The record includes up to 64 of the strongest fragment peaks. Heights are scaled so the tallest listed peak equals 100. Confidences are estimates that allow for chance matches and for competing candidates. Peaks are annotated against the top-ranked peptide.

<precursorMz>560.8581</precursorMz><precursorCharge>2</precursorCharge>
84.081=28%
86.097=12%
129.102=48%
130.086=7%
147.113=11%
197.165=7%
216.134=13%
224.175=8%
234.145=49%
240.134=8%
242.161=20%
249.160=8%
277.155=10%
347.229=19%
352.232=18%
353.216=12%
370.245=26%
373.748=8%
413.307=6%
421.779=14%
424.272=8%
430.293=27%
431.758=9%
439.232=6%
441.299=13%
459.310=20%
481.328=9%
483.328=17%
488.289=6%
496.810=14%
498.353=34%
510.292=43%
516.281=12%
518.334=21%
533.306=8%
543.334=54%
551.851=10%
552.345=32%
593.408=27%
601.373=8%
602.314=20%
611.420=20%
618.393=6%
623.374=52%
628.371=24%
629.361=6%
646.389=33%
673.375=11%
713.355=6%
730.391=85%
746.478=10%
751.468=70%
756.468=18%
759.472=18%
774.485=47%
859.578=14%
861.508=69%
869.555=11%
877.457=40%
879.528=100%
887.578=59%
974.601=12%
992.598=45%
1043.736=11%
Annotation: K-NH3 immonium (84.081), L/I immonium (86.097), y1-H2O (129.102), y1-NH3 (130.086), y1 (147.113), y2-H2O (216.134), b2-H2O (224.175), y2 (234.145), internal-LY-CO (249.160), internal-LY (277.155), y3 (347.229), b3-H2O (352.232), b3-NH3 (353.216), b3 (370.245), y7-NH3^2 (431.758), internal-LQKL (483.328), y8^2 (496.810), y4 (510.292), internal-KLYI (518.334), internal-QKLY (533.306), parent-H2O^2 (551.851), parent-NH3^2 (552.345), b5-H2O (593.408), b5 (611.420), y5 (623.374), y6 (751.468), b6-H2O (756.468), b6 (774.485), a7 (859.578), y7-H2O (861.508), b7-H2O (869.555), y7 (879.528), b7 (887.578), b8 (974.601)
Peptide candidates:
1) KLQKLYISK, 0.99
Molecular formula: C53H93N13O13
Precursor mass error: +0.1 ppm
Backbone bonds with an ion: 8 of 8
Source protein: Biglycan (Bgn, P28653)
Residues: 140-148
Species: Mus musculus

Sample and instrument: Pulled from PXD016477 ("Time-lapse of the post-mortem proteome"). Sample organism: Mus musculus. Conditions of this sample: strain: CBB6F1; material: mandible (dentary); genotype: wild type; treatment: post-mortem at 21 °C; time: 24 h post-mortem. Peptides were generated by digestion with trypsin. Instrument of acquisition: Q Exactive.